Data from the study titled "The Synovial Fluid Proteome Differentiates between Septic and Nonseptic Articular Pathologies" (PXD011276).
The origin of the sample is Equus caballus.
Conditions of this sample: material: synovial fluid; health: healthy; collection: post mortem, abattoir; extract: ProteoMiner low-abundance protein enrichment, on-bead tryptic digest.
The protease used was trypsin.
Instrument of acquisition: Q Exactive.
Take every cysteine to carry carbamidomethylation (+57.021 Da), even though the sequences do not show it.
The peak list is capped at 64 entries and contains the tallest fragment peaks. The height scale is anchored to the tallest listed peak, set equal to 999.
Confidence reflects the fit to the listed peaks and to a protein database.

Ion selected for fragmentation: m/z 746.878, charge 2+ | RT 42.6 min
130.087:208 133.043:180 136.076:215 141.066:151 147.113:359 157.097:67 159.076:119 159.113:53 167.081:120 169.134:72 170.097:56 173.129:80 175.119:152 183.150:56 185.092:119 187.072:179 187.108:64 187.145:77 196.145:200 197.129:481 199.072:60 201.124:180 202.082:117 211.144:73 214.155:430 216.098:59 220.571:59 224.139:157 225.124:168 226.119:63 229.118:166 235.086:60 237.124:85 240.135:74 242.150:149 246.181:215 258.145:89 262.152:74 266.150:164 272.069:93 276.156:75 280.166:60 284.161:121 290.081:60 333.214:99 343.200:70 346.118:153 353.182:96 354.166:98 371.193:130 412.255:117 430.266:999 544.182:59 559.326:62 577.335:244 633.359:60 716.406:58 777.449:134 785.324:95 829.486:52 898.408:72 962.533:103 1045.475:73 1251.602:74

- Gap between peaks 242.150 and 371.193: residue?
  It works out to 129.043, which fits glutamate (E) (residue mass 129.043).

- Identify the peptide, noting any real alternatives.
  QLECGQSLFPSVK
Estimated confidence: 99%

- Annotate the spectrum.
  y1 +K 147.113 | y2 +V 246.181 | y3 +S 333.214 | y4 +P 430.266 | y5 +F 577.335 | y7 +SL 777.449 | y9 +GQ 962.533 | y11 +EC 1251.602 | b2 +QL 242.150 | b3 +E 371.193 | y1-NH3 130.087 | y4-H2O 412.255 | y5-H2O 559.326 | b2-H2O 224.139 | b2-NH3 225.124 | b3-H2O 353.182 | b3-NH3 354.166 | b7-H2O 785.324 | b8-H2O 898.408 | b9-H2O 1045.475 | a2 214.155 | a3 343.200 | PS-CO internal 157.097 | SV-CO internal 159.113 | PS-H2O internal 167.081 | SL-CO internal 173.129 | PS internal 185.092 | SV internal 187.108 | SL internal 201.124 | QS internal 216.098 | PSV-H2O internal 266.150 | EC-H2O internal 272.069 | PSV internal 284.161 | EC internal 290.081 | CGQ internal 346.118 | C(cam) immonium 133.043

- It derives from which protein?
  CD5 molecule like (CD5L, A0A9L0TP99), residues 318 to 330.

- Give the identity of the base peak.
  Ion: y4. m/z: 430.266. Corresponds to the last 4 residues (PSVK), charge 1+.

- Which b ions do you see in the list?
  b2 and b3.

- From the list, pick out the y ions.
  y1, y2, y3, y4, y5, y7, y9 and y11.